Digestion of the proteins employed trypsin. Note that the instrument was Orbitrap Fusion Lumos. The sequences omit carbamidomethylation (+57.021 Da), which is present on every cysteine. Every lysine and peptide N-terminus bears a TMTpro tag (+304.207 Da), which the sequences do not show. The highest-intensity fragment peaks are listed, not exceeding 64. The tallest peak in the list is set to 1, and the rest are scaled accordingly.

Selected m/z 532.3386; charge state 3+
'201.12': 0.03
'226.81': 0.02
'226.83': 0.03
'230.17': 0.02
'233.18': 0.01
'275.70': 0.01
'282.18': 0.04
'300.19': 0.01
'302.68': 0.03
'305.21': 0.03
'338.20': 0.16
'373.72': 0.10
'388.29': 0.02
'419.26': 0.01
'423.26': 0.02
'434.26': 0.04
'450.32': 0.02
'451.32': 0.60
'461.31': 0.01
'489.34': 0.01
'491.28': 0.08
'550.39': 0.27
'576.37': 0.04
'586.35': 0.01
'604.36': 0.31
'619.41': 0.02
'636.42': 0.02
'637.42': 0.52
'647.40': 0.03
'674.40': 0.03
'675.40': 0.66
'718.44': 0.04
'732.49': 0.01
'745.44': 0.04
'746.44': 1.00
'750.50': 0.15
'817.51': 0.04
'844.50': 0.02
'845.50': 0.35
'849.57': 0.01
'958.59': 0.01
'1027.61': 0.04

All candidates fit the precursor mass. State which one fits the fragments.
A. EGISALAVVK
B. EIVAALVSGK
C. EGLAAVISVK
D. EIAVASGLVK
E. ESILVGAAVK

(C)

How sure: 99%
Identified fragments:
- 451.32: y1
- 550.39: y2
- 275.70: y2^2
- 637.42: y3
- 750.50: y4
- 849.57: y5
- 434.26: b1
- 491.28: b2
- 604.36: b3
- 675.40: b4
- 746.44: b5
- 845.50: b6
- 958.59: b7
- 619.41: y3-H2O
- 732.49: y4-H2O
- 586.35: b3-H2O
- 1027.61: b8-H2O
- 576.37: a3
- 647.40: a4
- 718.44: a5
- 817.51: a6
- 201.12: IS internal
- 282.18: VIS-H2O internal
- 300.19: VIS internal
- 305.21: tag ion